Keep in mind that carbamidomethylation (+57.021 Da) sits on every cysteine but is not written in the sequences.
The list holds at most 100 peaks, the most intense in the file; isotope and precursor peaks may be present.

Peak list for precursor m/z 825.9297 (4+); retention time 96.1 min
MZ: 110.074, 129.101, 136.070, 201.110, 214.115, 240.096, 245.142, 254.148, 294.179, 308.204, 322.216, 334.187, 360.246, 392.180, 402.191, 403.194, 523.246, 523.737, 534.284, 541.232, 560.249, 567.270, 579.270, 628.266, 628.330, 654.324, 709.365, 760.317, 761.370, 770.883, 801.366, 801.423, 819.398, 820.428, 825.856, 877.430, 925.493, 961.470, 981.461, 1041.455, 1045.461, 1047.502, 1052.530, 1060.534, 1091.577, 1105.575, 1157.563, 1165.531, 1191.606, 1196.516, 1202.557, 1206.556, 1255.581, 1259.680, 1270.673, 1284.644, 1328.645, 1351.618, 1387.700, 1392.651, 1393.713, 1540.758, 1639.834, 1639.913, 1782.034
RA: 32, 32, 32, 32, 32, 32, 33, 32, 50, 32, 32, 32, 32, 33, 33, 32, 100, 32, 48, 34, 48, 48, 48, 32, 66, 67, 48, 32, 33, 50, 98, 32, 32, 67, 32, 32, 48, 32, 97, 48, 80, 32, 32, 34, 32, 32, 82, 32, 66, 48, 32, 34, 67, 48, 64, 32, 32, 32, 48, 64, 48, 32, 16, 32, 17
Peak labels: 523.25 [y9(2+)], 1157.56 [b10], 1045.46 [y9], 654.32 [y6], 820.43 [b15(2+)], 1191.61 [y11-CH4SO], 294.18 [internal-PVP], 770.88 [b14(2+)], 925.49 [b17(2+)], 110.07 [imm(H)], 1540.76 [b14], 1639.83 [b15]
Assignment: KYTHEVDVGQIGVNVPIPVPLPM(ox)FSFTGSR
Confidence: 60%
Measured neutral mass: 3299.690 Da

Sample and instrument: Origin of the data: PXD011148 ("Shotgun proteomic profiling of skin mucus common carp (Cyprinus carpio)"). The sample material stems from Cyprinus carpio. Experimental condition: material: skin mucus; treatment: non-exposed control; group: non-exposed control. The digest was prepared with trypsin. Analysis was carried out on TripleTOF 5600.